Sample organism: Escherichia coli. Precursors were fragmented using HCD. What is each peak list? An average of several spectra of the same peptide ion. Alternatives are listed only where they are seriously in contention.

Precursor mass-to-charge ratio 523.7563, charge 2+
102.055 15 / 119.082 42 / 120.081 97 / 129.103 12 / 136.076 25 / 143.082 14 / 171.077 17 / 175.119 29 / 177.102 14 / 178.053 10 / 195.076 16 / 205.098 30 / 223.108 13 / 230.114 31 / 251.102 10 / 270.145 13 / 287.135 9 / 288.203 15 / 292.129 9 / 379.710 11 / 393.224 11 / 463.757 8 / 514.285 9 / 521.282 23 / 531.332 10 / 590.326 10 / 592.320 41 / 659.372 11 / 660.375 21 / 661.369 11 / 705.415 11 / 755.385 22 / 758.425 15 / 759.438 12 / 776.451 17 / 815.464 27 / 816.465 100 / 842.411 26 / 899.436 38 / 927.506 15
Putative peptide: FGSYAQAFR
Match confidence: firm
Mods: none; Formula: C49H67N13O13; Share of listed intensity explained: 45%; Backbone bonds with an ion: 7 of 8; Order not fixed by the main ion series: A7-F8
Fragment annotation:
- immonium F, 120.081
- immonium Y, 136.076
- y1, 175.119
- a2, 177.102
- b2, 205.098
- internal SY-CO, 223.108
- internal SY, 251.102
- b3, 292.129
- y3, 393.224
- y4, 521.282
- y5, 592.320
- y6, 755.385
- y7, 842.411
- y8, 899.436